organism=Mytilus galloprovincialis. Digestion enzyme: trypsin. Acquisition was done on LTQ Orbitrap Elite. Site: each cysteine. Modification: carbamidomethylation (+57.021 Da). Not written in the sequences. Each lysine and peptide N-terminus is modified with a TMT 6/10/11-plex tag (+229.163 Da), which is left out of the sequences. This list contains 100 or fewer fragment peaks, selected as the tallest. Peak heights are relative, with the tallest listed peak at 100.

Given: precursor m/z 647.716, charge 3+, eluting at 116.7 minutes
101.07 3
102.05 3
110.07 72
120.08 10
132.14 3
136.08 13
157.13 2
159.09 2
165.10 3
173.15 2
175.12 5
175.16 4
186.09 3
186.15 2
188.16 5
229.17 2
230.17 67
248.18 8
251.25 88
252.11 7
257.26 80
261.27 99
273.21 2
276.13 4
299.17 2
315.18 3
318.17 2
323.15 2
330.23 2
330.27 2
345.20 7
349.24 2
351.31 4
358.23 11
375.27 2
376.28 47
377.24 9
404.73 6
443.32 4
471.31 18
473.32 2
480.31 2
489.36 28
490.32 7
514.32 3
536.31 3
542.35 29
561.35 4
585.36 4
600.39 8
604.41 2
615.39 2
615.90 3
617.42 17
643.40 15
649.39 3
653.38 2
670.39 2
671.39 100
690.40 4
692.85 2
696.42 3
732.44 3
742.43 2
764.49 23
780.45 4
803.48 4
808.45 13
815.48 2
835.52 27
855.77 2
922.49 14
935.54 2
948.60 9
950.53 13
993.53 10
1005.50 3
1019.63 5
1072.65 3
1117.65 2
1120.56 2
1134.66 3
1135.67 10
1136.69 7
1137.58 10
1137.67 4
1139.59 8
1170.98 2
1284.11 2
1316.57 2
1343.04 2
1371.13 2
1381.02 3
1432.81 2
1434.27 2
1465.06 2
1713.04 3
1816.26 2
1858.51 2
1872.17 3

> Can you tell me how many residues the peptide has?
Residues: 13.

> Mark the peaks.
376.28	y1
489.36	y2
617.42	y3
764.49	y4
835.52	y5
948.60	y6
358.23	b1
471.31	b2
542.35	b3
671.39	b4
808.45	b5
404.73	b5²⁺
922.49	b6
993.53	b7
600.39	y3-NH3
653.38	b4-H2O
330.23	a1
443.32	a2
643.40	a4
780.45	a5
186.09	int(NA)
252.11	int(HN)
276.13	int(FQ)
299.17	int(NAL)
323.15	int(HNA)
101.07	imm Q
102.05	imm E
110.07	imm H
120.08	imm F
230.17	intact tag

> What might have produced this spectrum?
QIAEHNALAFQIK [firm]

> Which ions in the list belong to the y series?
y1, y2, y3, y4, y5 and y6.